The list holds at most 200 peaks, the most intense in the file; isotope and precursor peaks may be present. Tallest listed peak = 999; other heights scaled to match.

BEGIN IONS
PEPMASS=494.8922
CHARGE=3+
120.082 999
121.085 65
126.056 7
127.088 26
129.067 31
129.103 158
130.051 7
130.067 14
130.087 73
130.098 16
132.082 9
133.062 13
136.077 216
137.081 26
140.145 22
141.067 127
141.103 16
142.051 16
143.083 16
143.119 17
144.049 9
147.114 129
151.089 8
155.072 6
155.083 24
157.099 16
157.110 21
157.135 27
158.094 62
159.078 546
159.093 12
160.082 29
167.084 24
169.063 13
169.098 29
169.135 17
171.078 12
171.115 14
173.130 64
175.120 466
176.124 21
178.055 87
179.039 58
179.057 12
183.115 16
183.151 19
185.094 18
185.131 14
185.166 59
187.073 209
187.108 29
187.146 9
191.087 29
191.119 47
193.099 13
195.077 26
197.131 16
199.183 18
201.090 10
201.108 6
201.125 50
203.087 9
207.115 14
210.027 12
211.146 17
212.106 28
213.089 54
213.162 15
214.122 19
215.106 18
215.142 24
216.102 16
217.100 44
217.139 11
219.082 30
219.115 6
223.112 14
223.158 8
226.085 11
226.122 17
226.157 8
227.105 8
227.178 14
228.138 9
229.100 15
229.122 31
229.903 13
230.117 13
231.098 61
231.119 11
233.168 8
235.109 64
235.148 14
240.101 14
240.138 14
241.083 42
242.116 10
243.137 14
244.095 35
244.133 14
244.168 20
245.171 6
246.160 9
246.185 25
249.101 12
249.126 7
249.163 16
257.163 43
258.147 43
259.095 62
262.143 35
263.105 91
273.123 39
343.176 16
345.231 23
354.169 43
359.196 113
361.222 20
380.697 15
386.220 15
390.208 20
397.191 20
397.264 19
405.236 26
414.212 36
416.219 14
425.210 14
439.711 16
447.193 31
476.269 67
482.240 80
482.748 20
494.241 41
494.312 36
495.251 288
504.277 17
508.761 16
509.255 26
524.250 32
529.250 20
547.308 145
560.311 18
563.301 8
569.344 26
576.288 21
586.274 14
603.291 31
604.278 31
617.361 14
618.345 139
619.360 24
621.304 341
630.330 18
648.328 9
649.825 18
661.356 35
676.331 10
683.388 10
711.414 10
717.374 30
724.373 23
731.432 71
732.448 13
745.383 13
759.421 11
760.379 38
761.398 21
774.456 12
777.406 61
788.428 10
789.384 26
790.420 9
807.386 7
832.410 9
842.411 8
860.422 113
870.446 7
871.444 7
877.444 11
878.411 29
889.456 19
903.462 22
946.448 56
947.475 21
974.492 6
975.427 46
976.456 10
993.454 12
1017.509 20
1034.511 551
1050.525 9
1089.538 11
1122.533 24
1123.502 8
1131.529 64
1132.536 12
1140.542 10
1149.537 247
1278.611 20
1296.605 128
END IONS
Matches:
1) DAFDAGERPSFDR (very high)
Modifications: none
Molecular formula: C63H91N19O23
Monoisotopic mass: 1481.6535 Da
Backbone bonds with an ion: 9 of 12
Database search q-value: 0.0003
Measured neutral mass: 1481.655 Da
Order taken from the database: D1-A2, G6-E7, F11-D12
Annotation: imm. F 120.082, y9 1034.511, a2 159.078, y1 175.120, y5 621.304, y10 1149.537, b2 187.073, y11 1296.605, FD internal 263.105, y8 2+ 482.240, imm. F iso1 121.085, y10-H2O 1131.529, SF internal 235.109, y1-NH3 158.094, y6 777.406, y8-NH3 946.448, SF-H2O internal 217.100, y2-NH3 273.123, y6-NH3 760.379, AGER internal 414.212, DAG internal 244.095, y4 524.250, y5-H2O 603.291, PSFD internal 447.193, y5-NH3 604.278, AG internal 129.067, a2 iso1 160.082, PS-H2O internal 167.084, y1 iso1 176.124, y1-H2O 157.110, PS internal 185.094, PS-CO internal 157.099, GER internal 343.176, y6-NH3 2+ 380.697, SF-CO internal 207.115, b2-H2O 169.063, y10-H2O iso1 1132.536, y3 2+ 219.115

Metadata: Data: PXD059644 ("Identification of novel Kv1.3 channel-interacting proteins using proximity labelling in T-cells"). Sample organism: Homo sapiens. Proximity-labelling proteomics to find proteins interacting with the Kv1.3 potassium channel in Jurkat T cells. TurboID was fused to the N or C terminus of Kv1.3, or to a C-terminal fusion lacking the PDZ-binding motif, and stably expressed. Biotinylated proteins (streptavidin pull-down) and whole-cell proteomes were compared with untransduced control cells (n=3 per group). The sample: strain: Jurkat clone E6-1; material: cells; medium: RPMI-1640 with 10% FBS. Protease for the digest: trypsin. The instrument was Q Exactive. Processing: isotope clusters collapsed and converted to charge 1; other peaks left as measured.